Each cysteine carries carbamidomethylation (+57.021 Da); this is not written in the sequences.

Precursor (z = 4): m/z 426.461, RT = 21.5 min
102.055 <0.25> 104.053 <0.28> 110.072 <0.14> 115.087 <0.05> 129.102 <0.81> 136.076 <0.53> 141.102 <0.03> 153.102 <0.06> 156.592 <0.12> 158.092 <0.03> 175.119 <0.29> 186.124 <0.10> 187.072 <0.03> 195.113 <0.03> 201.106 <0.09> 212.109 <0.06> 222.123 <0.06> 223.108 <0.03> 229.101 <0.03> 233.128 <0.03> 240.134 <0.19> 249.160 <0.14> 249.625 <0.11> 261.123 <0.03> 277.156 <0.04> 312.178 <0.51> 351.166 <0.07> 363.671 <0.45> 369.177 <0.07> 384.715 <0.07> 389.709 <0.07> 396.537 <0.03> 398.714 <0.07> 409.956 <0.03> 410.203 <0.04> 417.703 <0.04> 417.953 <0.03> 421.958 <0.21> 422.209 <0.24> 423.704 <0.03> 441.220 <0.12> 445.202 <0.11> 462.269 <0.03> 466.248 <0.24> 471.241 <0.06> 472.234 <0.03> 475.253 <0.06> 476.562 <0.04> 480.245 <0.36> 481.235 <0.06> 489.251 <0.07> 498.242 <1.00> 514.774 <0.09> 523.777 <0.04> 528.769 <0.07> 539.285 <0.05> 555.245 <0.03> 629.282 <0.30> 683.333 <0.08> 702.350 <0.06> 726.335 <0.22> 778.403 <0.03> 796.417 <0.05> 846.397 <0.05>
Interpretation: EKEEGKIYPMGEHR
Posterior probability: 0.99
Mods: none
Formula: C73H115N21O24S
Calculated monoisotopic mass: 1701.8145 Da
Matched intensity: 74%
Backbone bonds with an ion: 8 of 13
Protein's organism: Mus musculus
Observed mass: 1701.815 Da
Residues whose order the peaks leave open: E1-E4, G5-I7
Fragment annotation: [(498.242, "y4+"), (136.076, "immonium Y"), (312.178, "y2+"), (363.671, "y6++"), (480.245, "b8-H2O++"), (629.282, "y5+"), (175.119, "y1+"), (104.053, "immonium M"), (102.055, "a1+"), (422.209, "prec-NH3++++"), (726.335, "y6+"), (421.958, "prec-H2O++++"), (240.134, "b2-H2O+"), (249.160, "internal IY-CO"), (110.072, "immonium H"), (156.592, "y2++"), (441.220, "y3+"), (445.202, "y7++"), (249.625, "y4++"), (186.124, "internal GK"), (201.106, "internal PM-CO"), (683.333, "b6-H2O+"), (528.769, "b9-H2O++"), (398.714, "b7-H2O++"), (369.177, "b3-H2O+"), (489.251, "b8++"), (212.109, "y3-H2O++"), (796.417, "b7-H2O+"), (277.156, "internal IY"), (462.269, "internal GKIY"), (229.101, "internal PM"), (396.537, "y10+++"), (187.072, "internal EG"), (261.123, "internal YP"), (233.128, "internal YP-CO"), (158.092, "y1-NH3+"), (555.245, "b5-H2O+")]

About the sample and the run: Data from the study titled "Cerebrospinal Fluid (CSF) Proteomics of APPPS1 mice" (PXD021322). Organism: Mus musculus. Sample conditions: material: cerebrospinal fluid; time: adult. Protease: trypsin. Mass spectrometer Q Exactive, fragmentation HCD.